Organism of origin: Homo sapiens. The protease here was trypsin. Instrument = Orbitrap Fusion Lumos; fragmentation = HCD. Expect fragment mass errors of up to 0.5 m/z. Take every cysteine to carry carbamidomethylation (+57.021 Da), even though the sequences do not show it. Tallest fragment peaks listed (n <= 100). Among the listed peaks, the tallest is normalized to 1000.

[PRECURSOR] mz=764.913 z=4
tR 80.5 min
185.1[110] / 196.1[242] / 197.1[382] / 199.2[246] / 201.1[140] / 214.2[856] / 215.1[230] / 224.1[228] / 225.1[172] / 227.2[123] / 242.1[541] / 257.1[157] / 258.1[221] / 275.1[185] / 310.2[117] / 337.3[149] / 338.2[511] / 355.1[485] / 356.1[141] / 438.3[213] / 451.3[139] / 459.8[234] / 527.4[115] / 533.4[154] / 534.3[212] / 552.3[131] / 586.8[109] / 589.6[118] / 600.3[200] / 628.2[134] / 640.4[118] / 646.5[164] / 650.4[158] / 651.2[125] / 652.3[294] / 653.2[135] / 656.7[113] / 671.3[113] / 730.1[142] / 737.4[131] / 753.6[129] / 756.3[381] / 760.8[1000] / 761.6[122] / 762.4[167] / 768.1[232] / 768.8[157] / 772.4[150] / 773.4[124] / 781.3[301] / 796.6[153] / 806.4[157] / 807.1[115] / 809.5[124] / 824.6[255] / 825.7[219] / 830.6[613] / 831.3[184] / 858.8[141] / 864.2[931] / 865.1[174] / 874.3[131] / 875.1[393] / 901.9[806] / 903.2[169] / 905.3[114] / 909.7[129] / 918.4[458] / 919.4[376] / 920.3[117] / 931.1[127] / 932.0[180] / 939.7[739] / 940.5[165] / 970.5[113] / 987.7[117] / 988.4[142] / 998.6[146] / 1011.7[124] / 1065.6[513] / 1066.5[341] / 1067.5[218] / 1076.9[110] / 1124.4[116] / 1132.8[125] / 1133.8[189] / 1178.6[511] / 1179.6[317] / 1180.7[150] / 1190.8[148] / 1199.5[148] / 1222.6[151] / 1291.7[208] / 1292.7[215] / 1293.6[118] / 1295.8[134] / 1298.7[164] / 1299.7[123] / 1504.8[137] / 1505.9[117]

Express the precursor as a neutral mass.
Mass (neutral) 3055.623 Da, computed as (m/z − 1.00728) × 4.

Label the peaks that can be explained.
201.1 [y_3++], 1190.8 [y_20++], 875.1 [y_23+++], 338.2 [b_3+], 275.1 [b_6++], 768.1 [b_15++], 809.5 [b_16-H2O++], 197.1 [a_2+], 310.2 [a_3+], 459.8 [b_10++ or y_7++], 918.4 [y_7+ or b_10+], 1292.7 [y_10+ or b_13+]

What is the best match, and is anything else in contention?
SHLPGGKAVAQFVLETEDCVFIKELLR
Conf.: 0.99

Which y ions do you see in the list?
y3, y20 and y23.

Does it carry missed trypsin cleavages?
2, located after K7 and K23.